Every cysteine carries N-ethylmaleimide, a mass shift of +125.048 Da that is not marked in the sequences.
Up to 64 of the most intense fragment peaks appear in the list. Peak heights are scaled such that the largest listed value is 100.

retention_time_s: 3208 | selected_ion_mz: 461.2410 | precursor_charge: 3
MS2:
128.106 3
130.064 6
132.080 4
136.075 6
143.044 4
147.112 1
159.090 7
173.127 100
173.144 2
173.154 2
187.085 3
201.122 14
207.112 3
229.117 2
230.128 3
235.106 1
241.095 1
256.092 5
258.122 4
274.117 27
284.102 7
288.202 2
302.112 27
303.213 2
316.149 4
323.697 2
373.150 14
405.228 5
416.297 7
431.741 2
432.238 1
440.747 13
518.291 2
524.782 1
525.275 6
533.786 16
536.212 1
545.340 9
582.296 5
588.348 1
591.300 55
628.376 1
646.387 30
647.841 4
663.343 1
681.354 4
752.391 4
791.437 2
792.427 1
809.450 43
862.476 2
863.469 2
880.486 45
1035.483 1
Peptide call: SLDWAYTEIRK, probability 0.99
Formula: C63H96N16O19; Share of listed intensity explained: 90%; Backbone bonds with an ion: 10 of 10; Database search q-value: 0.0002; Residues the ladder does not order: none
Annotated peaks:
| m/z | ion |
|---|---|
| 147.112 | y1+ |
| 303.213 | y2+ |
| 416.297 | y3+ |
| 545.340 | y4+ |
| 646.387 | y5+ |
| 323.697 | y5++ |
| 809.450 | y6+ |
| 405.228 | y6++ |
| 880.486 | y7+ |
| 440.747 | y7++ |
| 533.786 | y8++ |
| 591.300 | y9++ |
| 647.841 | y10++ |
| 201.122 | b2+ |
| 316.149 | b3+ |
| 628.376 | y5-H2O+ |
| 791.437 | y6-H2O+ |
| 792.427 | y6-NH3+ |
| 862.476 | y7-H2O+ |
| 431.741 | y7-H2O++ |
| 432.238 | y7-NH3++ |
| 524.782 | y8-H2O++ |
| 525.275 | y8-NH3++ |
| 582.296 | y9-H2O++ |
| 173.127 | a2+ |
| 207.112 | int(AY-CO) |
| 229.117 | int(LD) |
| 230.128 | int(WA-CO) |
| 235.106 | int(AY) |
| 258.122 | int(WA) |
| 274.117 | int(DW-CO) |
| 302.112 | int(DW) |
| 373.150 | int(DWA) |
| 536.212 | int(DWAY) |
| 136.075 | Y immonium |
| 159.090 | W immonium |

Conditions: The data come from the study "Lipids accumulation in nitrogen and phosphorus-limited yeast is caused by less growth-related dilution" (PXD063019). Organisms in this study: Yarrowia lipolytica and Rhodotorula toruloides. The sample: strain: IFO0880; material: cells; method: label-free data-dependent acquisition, Orbitrap Fusion Lumos. Peptides were produced with trypsin as the protease. MS2 fragmentation method: HCD.